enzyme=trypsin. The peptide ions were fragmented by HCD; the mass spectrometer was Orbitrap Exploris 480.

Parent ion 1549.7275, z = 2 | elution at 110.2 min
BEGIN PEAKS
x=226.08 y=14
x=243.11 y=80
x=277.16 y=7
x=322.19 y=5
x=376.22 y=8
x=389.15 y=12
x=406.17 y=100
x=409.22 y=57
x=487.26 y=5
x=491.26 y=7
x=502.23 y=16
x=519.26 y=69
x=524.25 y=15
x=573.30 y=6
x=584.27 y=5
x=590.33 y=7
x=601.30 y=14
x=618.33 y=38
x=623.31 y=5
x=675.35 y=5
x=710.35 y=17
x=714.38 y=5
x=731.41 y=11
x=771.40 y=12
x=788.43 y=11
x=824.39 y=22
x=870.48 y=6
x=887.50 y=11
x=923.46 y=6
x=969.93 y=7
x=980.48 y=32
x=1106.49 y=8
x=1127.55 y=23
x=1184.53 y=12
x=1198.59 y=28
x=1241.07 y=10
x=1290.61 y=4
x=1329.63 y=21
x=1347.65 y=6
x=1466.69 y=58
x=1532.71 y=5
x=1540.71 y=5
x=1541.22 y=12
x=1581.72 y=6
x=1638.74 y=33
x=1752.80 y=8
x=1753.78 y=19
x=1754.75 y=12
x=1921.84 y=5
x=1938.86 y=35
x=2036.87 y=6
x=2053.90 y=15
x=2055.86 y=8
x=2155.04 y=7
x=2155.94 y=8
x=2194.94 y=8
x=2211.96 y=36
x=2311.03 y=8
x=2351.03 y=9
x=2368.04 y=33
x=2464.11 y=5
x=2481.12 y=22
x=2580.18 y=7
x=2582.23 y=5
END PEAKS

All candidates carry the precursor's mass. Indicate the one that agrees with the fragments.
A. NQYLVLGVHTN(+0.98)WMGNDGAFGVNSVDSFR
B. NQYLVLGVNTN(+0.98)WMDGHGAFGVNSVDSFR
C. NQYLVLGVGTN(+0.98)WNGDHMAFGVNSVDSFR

NQYLVLGVGTN(+0.98)WNGDHMAFGVNSVDSFR, labeled C.

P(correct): 85%
Lower-ranked matches: NQYLVLGVGTNWN(+0.98)GDHMAFGVNSVDSFR - 15%
Explained peaks under the best match:
- 322.19: y(2)
- 409.22: y(3)
- 524.25: y(4)
- 623.31: y(5)
- 710.35: y(6)
- 824.39: y(7)
- 923.46: y(8)
- 980.48: y(9)
- 1127.55: y(10)
- 1198.59: y(11)
- 1329.63: y(12)
- 1466.69: y(13)
- 1581.72: y(14)
- 1638.74: y(15)
- 1752.80: y(16)
- 1938.86: y(17)
- 969.93: y(17)^2+
- 2053.90: y(18)
- 2211.96: y(20)
- 1106.49: y(20)^2+
- 2311.03: y(21)
- 2368.04: y(22)
- 1184.53: y(22)^2+
- 2481.12: y(23)
- 1241.07: y(23)^2+
- 2580.18: y(24)
- 1290.61: y(24)^2+
- 243.11: b(2)
- 406.17: b(3)
- 519.26: b(4)
- 618.33: b(5)
- 731.41: b(6)
- 788.43: b(7)
- 887.50: b(8)
- 1921.84: y(17)-NH3
- 2036.87: y(18)-NH3
- 2194.94: y(20)-NH3
- 2351.03: y(22)-NH3
- 2464.11: y(23)-NH3
- 226.08: b(2)-NH3
- 389.15: b(3)-NH3
- 502.23: b(4)-NH3
- 601.30: b(5)-NH3
- 714.38: b(6)-NH3
- 771.40: b(7)-NH3
- 870.48: b(8)-NH3
- 491.26: a(4)
- 590.33: a(5)
- 1540.71: precursor-H2O^2+
- 1541.22: precursor-NH3^2+
- 277.16: internal YL
- 376.22: internal YLV